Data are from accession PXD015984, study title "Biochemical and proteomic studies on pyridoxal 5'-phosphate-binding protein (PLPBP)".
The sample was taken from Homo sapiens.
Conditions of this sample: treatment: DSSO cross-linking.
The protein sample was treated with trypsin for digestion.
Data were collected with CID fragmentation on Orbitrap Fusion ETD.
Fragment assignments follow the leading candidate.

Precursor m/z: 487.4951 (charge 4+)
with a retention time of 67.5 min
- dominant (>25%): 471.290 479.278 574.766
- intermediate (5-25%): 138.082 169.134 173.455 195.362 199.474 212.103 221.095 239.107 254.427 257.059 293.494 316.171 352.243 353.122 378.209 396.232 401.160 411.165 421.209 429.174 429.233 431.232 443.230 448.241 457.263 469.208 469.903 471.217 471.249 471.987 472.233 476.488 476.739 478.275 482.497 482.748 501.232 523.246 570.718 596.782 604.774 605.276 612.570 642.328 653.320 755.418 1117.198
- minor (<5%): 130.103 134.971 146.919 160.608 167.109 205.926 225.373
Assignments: 167.109 = y3^2 | 448.241 = y4 | 523.246 = y9^2 | 596.782 = y10^2 | 653.320 = y11^2 | 431.232 = b4 | 642.328 = b6 | 755.418 = b7 | 316.171 = y6-NH3^2
Likeliest peptide: LM[Oxidation]AVPNLFMLETVDSVK + an aluminium ion in place of three protons (+23.958 Da) (site open) [40%]; alternatively another sequence or form [60%]